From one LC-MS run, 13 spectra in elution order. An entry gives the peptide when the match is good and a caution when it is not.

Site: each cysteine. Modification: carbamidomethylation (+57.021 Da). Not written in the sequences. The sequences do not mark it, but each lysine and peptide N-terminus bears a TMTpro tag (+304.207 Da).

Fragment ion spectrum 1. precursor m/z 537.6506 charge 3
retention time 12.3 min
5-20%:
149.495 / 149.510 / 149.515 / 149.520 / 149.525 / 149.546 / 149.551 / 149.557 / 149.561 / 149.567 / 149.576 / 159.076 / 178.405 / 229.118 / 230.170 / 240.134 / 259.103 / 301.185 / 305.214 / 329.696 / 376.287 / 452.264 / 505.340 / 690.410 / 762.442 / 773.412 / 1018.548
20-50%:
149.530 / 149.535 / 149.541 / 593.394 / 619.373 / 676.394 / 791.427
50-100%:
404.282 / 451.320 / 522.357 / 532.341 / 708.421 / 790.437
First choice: VQSGNIN(+0.98)AAK
Estimated probability: 99%
Lower-ranked matches: none
Elemental formula: C57[13C]14H121N15[15N]4O22 | Monoisotopic mass: 1609.9285 Da
Fragment assignments: 790.44 [b5], 451.32 [y1], 522.36 [y2], 532.34 [b2], 404.28 [b1], 708.42 [y4], 593.39 [y3], 676.39 [b4], 619.37 [b3], 762.44 [a5], 305.21 [intact tag], 259.10 [int SGN], 376.29 [a1], 690.41 [y4-H2O], 1018.55 [b7], 229.12 [int IN(+0.98)], 773.41 [b5-NH3]

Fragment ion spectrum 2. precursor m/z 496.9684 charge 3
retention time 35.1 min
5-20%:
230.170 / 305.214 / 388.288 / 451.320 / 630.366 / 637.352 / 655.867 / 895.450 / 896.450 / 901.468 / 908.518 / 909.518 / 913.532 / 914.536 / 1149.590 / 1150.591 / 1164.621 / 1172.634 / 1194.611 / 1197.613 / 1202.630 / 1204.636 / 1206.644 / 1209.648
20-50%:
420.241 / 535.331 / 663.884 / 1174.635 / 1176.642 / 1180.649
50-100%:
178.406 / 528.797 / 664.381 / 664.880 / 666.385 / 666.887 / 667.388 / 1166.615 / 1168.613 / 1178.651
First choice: no confident match

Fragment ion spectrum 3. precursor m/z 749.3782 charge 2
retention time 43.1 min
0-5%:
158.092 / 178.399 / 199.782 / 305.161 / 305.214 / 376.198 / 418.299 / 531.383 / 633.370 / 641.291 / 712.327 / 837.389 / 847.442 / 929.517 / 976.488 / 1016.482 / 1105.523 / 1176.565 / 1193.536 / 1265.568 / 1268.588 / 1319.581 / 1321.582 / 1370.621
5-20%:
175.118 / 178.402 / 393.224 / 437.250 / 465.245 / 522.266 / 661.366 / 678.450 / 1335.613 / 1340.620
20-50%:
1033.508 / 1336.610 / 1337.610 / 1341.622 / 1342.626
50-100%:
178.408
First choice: CPVWEEAFR
Estimated probability: 99%
Lower-ranked matches: none
Elemental formula: C62[13C]7H101N15[15N]2O18S | Monoisotopic mass: 1496.7407 Da | Cleavage: one end was not made by the enzyme
Fragment assignments: 1033.51 [y8], 465.25 [b1], 175.12 [y1], 661.37 [b3], 393.22 [y3], 437.25 [a1], 522.27 [y4], 847.44 [b4], 976.49 [b5], 305.21 [intact tag], 837.39 [y6], 305.16 [y2-NH3], 1016.48 [y8-NH3], 641.29 [int PVWEE], 1105.52 [b6], 376.20 [y3-NH3], 158.09 [y1-NH3], 1176.57 [b7], 633.37 [a3], 712.33 [int PVWEEA]

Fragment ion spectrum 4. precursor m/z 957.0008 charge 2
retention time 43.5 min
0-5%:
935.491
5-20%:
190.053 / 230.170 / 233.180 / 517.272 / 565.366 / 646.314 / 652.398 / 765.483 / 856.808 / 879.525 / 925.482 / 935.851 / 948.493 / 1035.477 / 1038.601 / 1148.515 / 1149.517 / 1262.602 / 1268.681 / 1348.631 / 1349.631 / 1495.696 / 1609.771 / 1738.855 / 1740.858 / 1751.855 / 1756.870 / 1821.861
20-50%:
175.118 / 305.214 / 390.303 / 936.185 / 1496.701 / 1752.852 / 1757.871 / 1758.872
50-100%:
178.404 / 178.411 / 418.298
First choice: IFSINGTTEENLDR
Estimated probability: 99%
Lower-ranked matches: none
Elemental formula: C76[13C]7H134N20[15N]2O29 | Monoisotopic mass: 1911.9863 Da | Cleavage: one end was not made by the enzyme
Fragment assignments: 418.30 [b1], 175.12 [y1], 305.21 [intact tag], 390.30 [a1], 517.27 [y4], 652.40 [b3], 1148.52 [y10], 948.49 [prec-NH3^2], 565.37 [b2], 646.31 [y5], 765.48 [b4], 879.53 [b5], 1495.70 [y13], 1348.63 [y12]

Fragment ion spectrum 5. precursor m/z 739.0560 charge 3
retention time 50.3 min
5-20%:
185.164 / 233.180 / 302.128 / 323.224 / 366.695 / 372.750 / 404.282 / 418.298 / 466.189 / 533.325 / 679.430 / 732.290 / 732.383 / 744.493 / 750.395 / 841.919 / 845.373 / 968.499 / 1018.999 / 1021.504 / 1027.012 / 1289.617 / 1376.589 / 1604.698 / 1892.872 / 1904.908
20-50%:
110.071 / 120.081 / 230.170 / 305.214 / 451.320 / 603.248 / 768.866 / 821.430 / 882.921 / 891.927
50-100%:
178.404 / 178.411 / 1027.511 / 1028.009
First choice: VEFNVNYTQDLDK, carrying a sodium ion in place of a proton (+21.982 Da) at an undetermined site
Estimated probability: 40%
Lower-ranked matches: none
Fragment assignments: 451.32 [y1], 120.08 [imm. F], 305.21 [intact tag], 404.28 [b1], 679.43 [y3], 841.92 [y11^2], 533.33 [b2]

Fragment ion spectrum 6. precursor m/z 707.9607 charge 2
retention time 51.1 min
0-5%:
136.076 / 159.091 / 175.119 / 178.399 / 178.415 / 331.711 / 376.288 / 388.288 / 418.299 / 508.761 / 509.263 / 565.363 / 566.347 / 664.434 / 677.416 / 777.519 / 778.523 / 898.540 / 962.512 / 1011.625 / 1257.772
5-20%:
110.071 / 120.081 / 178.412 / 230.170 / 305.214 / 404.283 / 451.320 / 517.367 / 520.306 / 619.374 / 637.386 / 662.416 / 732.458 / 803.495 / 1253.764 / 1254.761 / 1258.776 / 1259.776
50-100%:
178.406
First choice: VIFIADK at M+1
Estimated probability: 90%
Lower-ranked matches: none
Elemental formula: C55[13C]14H114N10[15N]4O16 | Monoisotopic mass: 1412.8888 Da
Fragment assignments: 451.32 [y1], 619.37 [y3-H2O], 120.08 [imm. F], 404.28 [b1], 732.46 [y4-H2O], 517.37 [b2], 305.21 [intact tag], 637.39 [y3], 566.35 [y2], 664.43 [b3], 778.52 [b4 M+1], 376.29 [a1], 777.52 [b4]

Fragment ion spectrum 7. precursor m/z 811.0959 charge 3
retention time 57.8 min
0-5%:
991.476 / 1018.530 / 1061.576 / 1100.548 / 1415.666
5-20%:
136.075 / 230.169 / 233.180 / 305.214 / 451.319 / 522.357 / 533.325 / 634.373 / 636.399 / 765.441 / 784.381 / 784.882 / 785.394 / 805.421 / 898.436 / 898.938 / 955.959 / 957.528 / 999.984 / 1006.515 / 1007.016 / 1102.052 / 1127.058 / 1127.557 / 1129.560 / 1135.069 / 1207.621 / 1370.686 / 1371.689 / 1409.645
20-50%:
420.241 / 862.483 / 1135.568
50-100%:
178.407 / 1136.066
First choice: DLTLDQAYSYAVENAK and a sodium ion in place of a proton (+21.982 Da), position not fixed by the fragments
Estimated probability: 90%
Lower-ranked matches: none
Fragment assignments: 420.24 [b1], 862.48 [b5], 1007.02 [y15^2 M+1], 785.39 [y11^2], 451.32 [y1], 634.37 [b3], 636.40 [y3], 1006.52 [y15^2], 305.21 [intact tag], 533.33 [b2], 1207.62 [y8], 805.42 [prec-NH3^3], 957.53 [y6], 1371.69 [y9 M+1], 136.08 [imm. Y], 1370.69 [y9], 522.36 [y2], 1061.58 [b7]

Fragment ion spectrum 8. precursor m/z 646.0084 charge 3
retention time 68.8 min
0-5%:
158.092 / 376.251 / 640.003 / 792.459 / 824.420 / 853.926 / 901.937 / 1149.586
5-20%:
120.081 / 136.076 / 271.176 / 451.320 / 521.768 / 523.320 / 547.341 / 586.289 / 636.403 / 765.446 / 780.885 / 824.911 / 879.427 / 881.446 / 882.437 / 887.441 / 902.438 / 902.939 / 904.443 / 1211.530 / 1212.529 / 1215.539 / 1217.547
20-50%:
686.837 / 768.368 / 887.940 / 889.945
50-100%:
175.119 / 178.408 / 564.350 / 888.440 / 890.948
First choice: AFLEENNLDYIIR with a sodium ion in place of a proton (+21.982 Da); the site is not settled
Estimated probability: 90%
Lower-ranked matches: none
Fragment assignments: 564.35 [y4], 175.12 [y1], 586.29 [y9^2], 765.45 [b4], 636.40 [b3], 523.32 [b2], 271.18 [y2-NH3], 136.08 [imm. Y], 120.08 [imm. F], 780.89 [y12^2], 158.09 [y1-NH3], 792.46 [y6], 640.00 [prec-H2O^3], 376.25 [b1]

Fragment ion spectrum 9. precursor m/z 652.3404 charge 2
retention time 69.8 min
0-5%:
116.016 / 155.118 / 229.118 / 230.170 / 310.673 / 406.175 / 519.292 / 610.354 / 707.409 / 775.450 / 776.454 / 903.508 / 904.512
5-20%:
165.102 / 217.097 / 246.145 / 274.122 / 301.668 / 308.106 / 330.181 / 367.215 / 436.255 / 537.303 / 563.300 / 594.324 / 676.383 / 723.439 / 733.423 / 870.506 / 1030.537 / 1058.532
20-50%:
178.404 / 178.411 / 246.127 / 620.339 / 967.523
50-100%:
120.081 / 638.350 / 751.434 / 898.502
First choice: MTTLFCIN
Estimated probability: 99%
Lower-ranked matches: none
Elemental formula: C51[13C]7H95N11[15N]2O16S2 | Monoisotopic mass: 1302.6637 Da | Cleavage: one end was not made by the enzyme
Fragment assignments: 751.43 [b4], 638.35 [b3], 120.08 [imm. F], 898.50 [b5], 620.34 [b3-H2O], 246.13 [int CI-CO], 1058.53 [b6], 733.42 [b4-H2O], 436.26 [b1], 723.44 [a4], 537.30 [b2], 1030.54 [a6], 246.15 [y2], 870.51 [a5], 308.11 [int FC], 274.12 [int CI], 229.12 [y2-NH3], 519.29 [b2-H2O], 610.35 [a3], 406.18 [y3]

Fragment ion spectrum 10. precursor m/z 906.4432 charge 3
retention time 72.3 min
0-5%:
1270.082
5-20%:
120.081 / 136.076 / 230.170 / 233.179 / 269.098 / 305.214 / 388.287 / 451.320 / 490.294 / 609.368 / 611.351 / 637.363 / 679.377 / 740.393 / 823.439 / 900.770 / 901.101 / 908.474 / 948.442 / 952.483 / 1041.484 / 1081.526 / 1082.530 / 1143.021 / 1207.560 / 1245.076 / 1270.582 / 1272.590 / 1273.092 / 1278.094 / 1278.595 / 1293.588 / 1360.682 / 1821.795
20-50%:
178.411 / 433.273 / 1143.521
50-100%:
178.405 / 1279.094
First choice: QGFWEEFETLQQQECK, carrying a sodium ion in place of a proton (+21.982 Da) at an undetermined site
Estimated probability: 90%
Lower-ranked matches: none
Fragment assignments: 1143.52 [y15^2 M+1], 433.27 [b1], 305.21 [intact tag], 451.32 [y1], 901.10 [prec-NH3^3 M+1], 1143.02 [y15^2], 120.08 [imm. F], 611.35 [y2], 952.48 [b5], 637.36 [b3], 900.77 [prec-NH3^3], 1082.53 [b6 M+1], 490.29 [b2], 1081.53 [b6], 1360.68 [y8], 823.44 [b4], 609.37 [a3]

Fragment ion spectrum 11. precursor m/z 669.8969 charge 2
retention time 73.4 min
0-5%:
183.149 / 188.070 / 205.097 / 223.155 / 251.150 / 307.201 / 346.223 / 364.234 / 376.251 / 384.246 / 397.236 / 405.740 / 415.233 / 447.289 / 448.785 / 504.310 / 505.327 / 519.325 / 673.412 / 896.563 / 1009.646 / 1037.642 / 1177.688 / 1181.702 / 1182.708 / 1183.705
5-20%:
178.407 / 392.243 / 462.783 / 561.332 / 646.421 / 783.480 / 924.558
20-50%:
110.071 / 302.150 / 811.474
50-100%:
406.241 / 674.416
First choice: AAGGLHLLPW
Estimated probability: 99%
Lower-ranked matches: none
Elemental formula: C58[13C]7H100N14[15N]2O14 | Monoisotopic mass: 1337.7780 Da | Cleavage: one end was not made by the enzyme
Fragment assignments: 406.24 [b6^2], 674.42 [b5], 302.15 [y2], 110.07 [imm. H], 811.47 [b6], 462.78 [b7^2], 924.56 [b7], 561.33 [b4], 646.42 [a5], 783.48 [a6], 1037.64 [b8], 896.56 [a7], 415.23 [y3], 519.33 [b8^2], 376.25 [b1], 205.10 [y1], 251.15 [int LH], 447.29 [b2], 1009.65 [a8], 504.31 [b3], 397.24 [b6-H2O^2], 364.23 [int LHL], 223.16 [int LH-CO]

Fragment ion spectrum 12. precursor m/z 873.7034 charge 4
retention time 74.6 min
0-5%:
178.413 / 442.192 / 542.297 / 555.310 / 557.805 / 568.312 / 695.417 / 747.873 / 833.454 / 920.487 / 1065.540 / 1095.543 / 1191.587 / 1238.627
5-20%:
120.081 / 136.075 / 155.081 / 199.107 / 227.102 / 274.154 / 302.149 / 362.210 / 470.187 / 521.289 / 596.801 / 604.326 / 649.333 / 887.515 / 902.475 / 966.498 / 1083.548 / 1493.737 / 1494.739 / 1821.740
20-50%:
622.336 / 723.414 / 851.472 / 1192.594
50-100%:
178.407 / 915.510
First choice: SETPPVPPPPPYLASYPGFPEN(+0.98)GAPGPPISR at M+1
Estimated probability: 90%
Lower-ranked matches: none
Elemental formula: C157[13C]7H241N35[15N]2O47 | Monoisotopic mass: 3489.7781 Da
Fragment assignments: 915.51 [b6], 622.34 [b3], 723.41 [y7], 1192.59 [y12], 851.47 [y9], 966.50 [y10], 136.08 [imm. Y], 887.52 [a6], 120.08 [imm. F], 604.33 [b3-H2O], 1494.74 [y15 M+1], 596.80 [y12^2], 362.21 [y7^2], 1493.74 [y15], 521.29 [b2], 649.33 [int PPPPPY], 199.11 [int TP], 470.19 [int PEN(+0.98)GA], 155.08 [int PG], 227.10 [int PE], 302.15 [int PGF], 833.45 [y9-H2O], 568.31 [int PPPYL], 1191.59 [y23^2], 542.30 [int PPYLA], 1095.54 [y11]

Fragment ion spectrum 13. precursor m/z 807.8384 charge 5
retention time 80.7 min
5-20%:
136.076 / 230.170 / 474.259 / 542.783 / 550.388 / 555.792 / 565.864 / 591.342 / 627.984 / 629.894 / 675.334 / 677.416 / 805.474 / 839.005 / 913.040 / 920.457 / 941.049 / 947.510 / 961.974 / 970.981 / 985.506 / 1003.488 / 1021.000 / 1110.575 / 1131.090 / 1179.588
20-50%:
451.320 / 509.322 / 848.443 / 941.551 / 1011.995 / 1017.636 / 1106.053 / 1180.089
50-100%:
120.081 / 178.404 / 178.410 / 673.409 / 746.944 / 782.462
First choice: TGQEQVYYVGHSQGTTIGFIAFSQIPELAKR at M+1
Estimated probability: 90%
Lower-ranked matches: none
Elemental formula: C171[13C]14H287N43[15N]4O53 | Monoisotopic mass: 4033.1558 Da
Fragment assignments: 782.46 [y11^2], 746.94 [y10^2], 120.08 [imm. F], 673.41 [y9^2], 1017.64 [y6], 1106.05 [b18^2], 1012.00 [b16-H2O^2], 509.32 [y6^2], 1180.09 [b19^2 M+1], 941.55 [y14^2 M+1], 848.44 [b5], 136.08 [imm. Y], 629.89 [y8^2], 941.05 [y14^2], 1179.59 [b19^2], 947.51 [b6], 839.01 [y12^2], 565.86 [y7^2], 591.34 [b3], 1110.58 [b7], 1021.00 [b16^2]

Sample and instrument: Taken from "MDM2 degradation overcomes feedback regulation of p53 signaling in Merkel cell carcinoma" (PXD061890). Sample source (organism): Homo sapiens. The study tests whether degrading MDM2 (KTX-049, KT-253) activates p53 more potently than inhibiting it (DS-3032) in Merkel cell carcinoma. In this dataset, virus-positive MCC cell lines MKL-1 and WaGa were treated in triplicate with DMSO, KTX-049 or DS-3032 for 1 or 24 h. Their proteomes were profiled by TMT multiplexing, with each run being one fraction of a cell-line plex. Digestion was done with trypsin. Which instrument and fragmentation? Orbitrap Fusion Lumos and HCD.